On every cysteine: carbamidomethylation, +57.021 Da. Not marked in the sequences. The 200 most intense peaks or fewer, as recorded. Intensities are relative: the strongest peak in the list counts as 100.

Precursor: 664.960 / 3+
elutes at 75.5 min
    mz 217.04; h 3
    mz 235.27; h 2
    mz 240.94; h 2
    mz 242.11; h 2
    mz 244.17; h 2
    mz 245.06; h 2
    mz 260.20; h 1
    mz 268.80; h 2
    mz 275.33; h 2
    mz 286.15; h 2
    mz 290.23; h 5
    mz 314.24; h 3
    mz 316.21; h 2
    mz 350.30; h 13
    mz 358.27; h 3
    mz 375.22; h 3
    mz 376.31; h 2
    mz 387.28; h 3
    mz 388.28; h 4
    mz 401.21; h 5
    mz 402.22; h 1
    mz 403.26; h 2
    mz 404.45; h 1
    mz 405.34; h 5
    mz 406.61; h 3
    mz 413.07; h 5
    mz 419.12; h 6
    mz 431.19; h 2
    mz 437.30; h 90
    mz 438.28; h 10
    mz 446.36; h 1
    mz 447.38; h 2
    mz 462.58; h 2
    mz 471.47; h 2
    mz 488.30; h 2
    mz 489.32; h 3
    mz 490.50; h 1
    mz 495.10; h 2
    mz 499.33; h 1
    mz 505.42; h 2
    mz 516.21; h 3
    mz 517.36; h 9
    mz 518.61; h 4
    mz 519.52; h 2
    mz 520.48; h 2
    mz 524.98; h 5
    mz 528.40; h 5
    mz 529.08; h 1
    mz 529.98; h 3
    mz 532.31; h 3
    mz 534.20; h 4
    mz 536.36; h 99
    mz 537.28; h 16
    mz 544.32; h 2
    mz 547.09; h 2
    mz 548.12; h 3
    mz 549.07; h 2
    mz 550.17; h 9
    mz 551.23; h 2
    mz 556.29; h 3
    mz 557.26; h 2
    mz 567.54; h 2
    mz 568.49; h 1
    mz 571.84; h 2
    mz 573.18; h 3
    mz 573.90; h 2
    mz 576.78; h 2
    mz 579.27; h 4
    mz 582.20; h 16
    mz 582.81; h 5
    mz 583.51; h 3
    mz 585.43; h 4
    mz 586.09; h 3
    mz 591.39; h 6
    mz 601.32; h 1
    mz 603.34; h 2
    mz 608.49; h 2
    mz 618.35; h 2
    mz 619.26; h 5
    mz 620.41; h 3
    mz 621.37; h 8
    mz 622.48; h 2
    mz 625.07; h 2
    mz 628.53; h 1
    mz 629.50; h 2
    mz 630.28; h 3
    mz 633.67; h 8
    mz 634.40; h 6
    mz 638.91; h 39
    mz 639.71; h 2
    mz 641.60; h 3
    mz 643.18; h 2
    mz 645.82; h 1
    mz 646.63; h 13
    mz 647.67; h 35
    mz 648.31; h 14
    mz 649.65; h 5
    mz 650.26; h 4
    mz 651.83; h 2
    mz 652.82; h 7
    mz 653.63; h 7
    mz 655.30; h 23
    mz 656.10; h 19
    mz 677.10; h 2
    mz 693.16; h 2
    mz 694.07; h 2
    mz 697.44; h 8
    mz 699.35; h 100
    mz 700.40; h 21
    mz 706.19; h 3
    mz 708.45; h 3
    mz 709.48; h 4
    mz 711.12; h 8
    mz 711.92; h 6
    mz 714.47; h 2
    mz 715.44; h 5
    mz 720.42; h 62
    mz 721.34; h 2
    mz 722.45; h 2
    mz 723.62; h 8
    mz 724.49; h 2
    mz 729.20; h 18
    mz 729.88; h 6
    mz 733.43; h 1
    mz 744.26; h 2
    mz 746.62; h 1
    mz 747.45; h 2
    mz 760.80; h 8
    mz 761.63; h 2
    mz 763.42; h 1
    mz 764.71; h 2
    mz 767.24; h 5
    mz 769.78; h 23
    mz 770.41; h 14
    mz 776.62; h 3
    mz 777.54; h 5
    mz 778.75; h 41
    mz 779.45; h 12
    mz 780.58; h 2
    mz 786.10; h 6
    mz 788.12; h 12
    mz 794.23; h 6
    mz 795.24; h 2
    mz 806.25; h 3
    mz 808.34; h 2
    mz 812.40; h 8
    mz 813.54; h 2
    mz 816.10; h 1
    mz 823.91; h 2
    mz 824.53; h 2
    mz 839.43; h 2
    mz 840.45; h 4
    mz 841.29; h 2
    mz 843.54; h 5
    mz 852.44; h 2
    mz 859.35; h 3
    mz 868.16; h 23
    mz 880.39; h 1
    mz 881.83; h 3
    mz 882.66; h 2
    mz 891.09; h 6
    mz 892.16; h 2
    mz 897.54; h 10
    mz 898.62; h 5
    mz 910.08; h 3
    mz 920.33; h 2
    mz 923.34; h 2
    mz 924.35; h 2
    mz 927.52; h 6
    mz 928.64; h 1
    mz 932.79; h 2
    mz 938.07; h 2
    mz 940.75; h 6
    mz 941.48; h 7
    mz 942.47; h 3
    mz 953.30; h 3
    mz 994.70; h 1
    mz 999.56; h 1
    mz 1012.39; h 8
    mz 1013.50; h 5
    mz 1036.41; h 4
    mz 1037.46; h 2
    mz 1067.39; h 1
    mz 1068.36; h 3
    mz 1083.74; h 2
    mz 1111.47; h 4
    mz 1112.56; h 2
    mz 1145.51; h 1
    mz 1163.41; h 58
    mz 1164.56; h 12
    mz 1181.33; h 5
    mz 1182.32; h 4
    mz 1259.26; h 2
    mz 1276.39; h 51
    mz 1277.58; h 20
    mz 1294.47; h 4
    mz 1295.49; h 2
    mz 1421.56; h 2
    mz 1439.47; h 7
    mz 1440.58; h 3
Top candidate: EECEEFNKDLYVFDR
Probability: 99%
Not ruled out: n/a
PTMs: only the fixed ones
Chemical formula: C87H125N21O31S
Monoisotopic mass: 1991.8571 Da
Intensity explained: 49%
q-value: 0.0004
Neutral mass: 1991.858 Da
Fragment matches: 290.23 = y2+; 437.30 = y3+; 536.36 = y4+; 699.35 = y5+; 350.30 = y5++; 812.40 = y6+; 927.52 = y7+; 723.62 = y11++; 788.12 = y12++; 868.16 = y13++; 647.67 = b10++; 729.20 = b11++; 778.75 = b12++; 1163.41 = b9-H2O+; 582.20 = b9-H2O++; 638.91 = b10-H2O++; 720.42 = b11-H2O++; 438.28 = y3+ iso1; 537.28 = y4+ iso1; 700.40 = y5+ iso1; 813.54 = y6+ iso1; 928.64 = y7+ iso1; 1164.56 = b9-H2O+ iso1

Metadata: Sample source (organism): Saccharomyces cerevisiae. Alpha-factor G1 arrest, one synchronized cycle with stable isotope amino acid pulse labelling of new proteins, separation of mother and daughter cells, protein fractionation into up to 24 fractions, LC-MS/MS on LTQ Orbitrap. Protein cleavage by trypsin. The experiment used LTQ Orbitrap as its mass spectrometer. Low-resolution MS/MS; allow 0.5 m/z on fragment masses.